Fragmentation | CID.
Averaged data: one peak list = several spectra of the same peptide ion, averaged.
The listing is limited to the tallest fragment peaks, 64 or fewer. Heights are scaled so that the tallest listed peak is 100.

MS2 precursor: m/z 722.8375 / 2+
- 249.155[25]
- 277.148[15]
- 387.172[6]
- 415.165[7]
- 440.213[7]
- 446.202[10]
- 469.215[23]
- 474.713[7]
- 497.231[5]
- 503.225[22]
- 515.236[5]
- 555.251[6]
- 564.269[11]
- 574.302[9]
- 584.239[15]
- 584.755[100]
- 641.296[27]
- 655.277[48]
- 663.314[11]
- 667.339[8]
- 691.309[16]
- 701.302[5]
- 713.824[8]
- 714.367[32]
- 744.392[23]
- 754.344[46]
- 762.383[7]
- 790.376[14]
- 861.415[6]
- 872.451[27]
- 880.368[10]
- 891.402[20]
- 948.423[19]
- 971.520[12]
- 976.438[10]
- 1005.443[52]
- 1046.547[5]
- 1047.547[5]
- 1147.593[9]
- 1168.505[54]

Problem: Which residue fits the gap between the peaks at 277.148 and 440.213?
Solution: The separation is 163.065, consistent with tyrosine (Y) at residue mass 163.063.

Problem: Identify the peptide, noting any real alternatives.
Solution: YIYGGHVADYMR - very strong, 99%

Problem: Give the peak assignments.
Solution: y(3) 469.215, y(4) 584.239, y(5) 655.277, y(6) 754.344, y(7) 891.402, y(7)^2 446.202, y(8) 948.423, y(8)^2 474.713, y(9) 1005.443, y(9)^2 503.225, y(10) 1168.505, y(10)^2 584.755, y(11)^2 641.296, b(2) 277.148, b(3) 440.213, b(4) 497.231, b(6) 691.309, b(7) 790.376, b(8) 861.415, b(9) 976.438, a(2) 249.155, a(6) 663.314, a(7) 762.383, precursor-H2O^2 713.824, internal YGGH 415.165

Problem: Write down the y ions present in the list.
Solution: y3, y4, y5, y6, y7, y8, y9, y10 and y11.

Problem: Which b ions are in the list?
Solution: b2, b3, b4, b6, b7, b8 and b9.